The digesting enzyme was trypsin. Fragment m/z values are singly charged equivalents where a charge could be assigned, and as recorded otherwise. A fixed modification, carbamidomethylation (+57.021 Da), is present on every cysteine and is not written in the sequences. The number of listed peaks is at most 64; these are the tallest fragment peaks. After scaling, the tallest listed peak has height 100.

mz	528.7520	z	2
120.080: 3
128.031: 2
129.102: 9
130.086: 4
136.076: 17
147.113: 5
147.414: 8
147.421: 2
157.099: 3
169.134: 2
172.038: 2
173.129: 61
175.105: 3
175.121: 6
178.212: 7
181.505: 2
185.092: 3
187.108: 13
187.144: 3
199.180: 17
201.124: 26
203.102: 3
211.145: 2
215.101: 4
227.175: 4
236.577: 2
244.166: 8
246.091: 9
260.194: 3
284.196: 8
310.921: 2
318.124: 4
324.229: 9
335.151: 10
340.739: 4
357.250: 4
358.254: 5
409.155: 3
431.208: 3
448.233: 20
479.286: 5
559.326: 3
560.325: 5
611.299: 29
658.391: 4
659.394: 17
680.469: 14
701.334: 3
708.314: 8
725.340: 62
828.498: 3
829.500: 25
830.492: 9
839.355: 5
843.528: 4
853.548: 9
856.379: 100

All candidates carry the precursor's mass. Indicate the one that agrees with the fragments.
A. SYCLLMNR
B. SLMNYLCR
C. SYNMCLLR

It is B, SLMNYLCR. How many b and y ions match? 1 for A, 7 for B and 1 for C.

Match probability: 99%
Assignments: Imm-Y = 136.076 | a(2)+ = 173.129 | y(1)+ = 175.121 | b(2)+ = 201.124 | int. MN = 246.091 | y(2)-NH3+ = 318.124 | y(2)+ = 335.151 | int. MNY = 409.155 | y(3)-NH3+ = 431.208 | y(3)+ = 448.233 | y(4)+ = 611.299 | y(5)-NH3+ = 708.314 | y(5)+ = 725.340 | y(6)-NH3+ = 839.355 | y(6)+ = 856.379